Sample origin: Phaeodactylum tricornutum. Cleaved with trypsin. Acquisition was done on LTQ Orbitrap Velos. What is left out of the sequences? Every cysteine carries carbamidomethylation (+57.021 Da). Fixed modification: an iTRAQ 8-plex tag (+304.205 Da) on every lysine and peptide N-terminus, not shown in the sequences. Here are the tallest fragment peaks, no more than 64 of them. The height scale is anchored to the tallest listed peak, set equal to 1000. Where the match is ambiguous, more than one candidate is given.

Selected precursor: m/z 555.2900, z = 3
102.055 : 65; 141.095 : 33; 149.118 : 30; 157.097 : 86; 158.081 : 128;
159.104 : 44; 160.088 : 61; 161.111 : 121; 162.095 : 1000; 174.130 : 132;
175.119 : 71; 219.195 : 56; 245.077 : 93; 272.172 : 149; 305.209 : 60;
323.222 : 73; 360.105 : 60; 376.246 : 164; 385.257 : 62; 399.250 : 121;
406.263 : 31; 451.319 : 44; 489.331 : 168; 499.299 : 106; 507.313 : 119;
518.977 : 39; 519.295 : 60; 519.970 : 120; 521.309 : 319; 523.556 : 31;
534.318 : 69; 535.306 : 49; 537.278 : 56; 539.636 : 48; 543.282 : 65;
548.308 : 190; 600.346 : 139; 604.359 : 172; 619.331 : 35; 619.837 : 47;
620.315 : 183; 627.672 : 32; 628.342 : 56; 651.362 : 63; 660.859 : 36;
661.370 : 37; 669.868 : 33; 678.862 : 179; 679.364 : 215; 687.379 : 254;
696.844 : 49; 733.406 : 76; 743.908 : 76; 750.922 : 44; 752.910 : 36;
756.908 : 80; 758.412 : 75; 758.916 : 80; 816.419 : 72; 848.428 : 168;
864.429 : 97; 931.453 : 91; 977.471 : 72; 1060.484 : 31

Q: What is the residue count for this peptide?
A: 12 residues long.

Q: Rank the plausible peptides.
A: AIDEDESTNLPR, confident, 99%

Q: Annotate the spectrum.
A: y6+ 687.379 | b3+ 604.359 | b2+ 489.331 | b5+ 848.428 | b1+ 376.246 | y2+ 272.172 | y5+ 600.346 | y4+ 499.299 | y8+ 931.453 | b4+ 733.406 | b6+ 977.471 | y7+ 816.419 | y1+ 175.119 | imm. E 102.055 | y3+ 385.257 | internal-DED 360.105 | y9+ 1060.484

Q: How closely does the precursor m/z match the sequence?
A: The error is +6.9 ppm, given a calculated m/z of 555.2862.

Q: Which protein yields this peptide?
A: S-adenosylmethionine-dependent methyltransferase domain-containing protein (PTTT1_LOCUS48607, A0A8J9X9I3), residues 144 to 155.

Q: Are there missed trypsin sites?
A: There are none.

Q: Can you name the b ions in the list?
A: b1, b2, b3, b4, b5 and b6.